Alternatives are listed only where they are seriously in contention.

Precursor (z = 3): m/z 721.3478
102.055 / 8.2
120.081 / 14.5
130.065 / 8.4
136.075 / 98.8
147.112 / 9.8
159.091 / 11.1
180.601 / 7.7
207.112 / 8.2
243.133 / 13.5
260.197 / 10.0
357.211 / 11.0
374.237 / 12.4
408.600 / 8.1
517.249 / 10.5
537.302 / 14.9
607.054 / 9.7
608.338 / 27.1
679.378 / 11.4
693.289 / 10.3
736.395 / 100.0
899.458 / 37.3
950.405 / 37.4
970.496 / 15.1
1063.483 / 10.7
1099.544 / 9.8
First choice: FGEMEVWALEAYGAAYNLK
Posterior probability: 99%
Formula: C101H144N22O29S
Monoisotopic mass: 2161.0190 Da
Precursor error: +1.2 ppm
Intensity explained: 90%
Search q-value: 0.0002
Protein match: DNA-directed RNA polymerase subunit beta (rpoB, B9L7J6)
Protein positions: 1300-1318
Residues whose order the peaks leave open: F1-V6, W7-A8
Labelled peaks:
147.112	y1
260.197	y2
374.237	y3
537.302	y4
608.338	y5
679.378	y6
736.395	y7
899.458	y8
970.496	y9
1099.544	y10
693.289	b6
950.405	b8
1063.483	b9
357.211	y3-NH3
243.133	LE internal
102.055	Imm-E
120.081	Imm-F
136.075	Imm-Y
159.091	Imm-W

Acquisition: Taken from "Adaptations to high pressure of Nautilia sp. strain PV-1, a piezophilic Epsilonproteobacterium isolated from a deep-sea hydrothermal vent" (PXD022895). The biological material was derived from Nautilia sp. PV-1. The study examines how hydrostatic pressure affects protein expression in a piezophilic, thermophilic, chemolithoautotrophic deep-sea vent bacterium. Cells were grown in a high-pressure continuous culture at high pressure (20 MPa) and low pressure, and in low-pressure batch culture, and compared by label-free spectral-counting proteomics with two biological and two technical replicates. Recorded for this sample: strain: PV-1; material: cells; genome: NZ_CP026530. The peptides come from proteins digested with trypsin. Analysis was carried out on Q Exactive HF.